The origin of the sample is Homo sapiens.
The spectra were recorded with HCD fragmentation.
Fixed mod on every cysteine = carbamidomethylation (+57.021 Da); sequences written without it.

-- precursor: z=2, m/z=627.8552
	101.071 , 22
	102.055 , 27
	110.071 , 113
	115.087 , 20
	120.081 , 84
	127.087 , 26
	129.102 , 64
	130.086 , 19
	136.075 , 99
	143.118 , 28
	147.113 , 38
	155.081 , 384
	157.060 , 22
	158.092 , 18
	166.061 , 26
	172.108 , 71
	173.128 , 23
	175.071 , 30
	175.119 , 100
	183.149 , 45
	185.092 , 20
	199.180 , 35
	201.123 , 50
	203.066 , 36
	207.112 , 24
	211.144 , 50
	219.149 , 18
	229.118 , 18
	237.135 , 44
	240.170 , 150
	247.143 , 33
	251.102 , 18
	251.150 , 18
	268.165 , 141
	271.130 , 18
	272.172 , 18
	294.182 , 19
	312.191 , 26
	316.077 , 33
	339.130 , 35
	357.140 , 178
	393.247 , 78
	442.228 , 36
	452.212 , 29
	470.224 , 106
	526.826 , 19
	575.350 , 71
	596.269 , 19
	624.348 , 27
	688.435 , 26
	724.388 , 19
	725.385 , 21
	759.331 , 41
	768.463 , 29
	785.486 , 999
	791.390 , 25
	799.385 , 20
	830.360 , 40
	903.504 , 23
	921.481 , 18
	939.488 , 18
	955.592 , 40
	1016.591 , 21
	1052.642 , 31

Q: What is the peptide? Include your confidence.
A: {"SDPGIPITVLSR": 0.99}

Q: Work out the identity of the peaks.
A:
127.087	internal-PG-CO
155.081	internal-PG
158.092	y1-NH3
173.128	internal-TV-CO
175.071	a2
175.119	y1
183.149	internal-IP-CO
201.123	internal-TV
203.066	b2
211.144	internal-IP
268.165	internal-PGI
294.182	internal-PIT-H2O
312.191	internal-PIT
339.130	b4-H2O
357.140	b4
393.247	y7++
442.228	a5
452.212	b5-H2O
470.224	b5
526.826	y10++
575.350	y5
688.435	y6
768.463	y7-NH3
785.486	y7
955.592	y9
1052.642	y10

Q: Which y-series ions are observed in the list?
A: y1, y5, y6, y7, y9 and y10.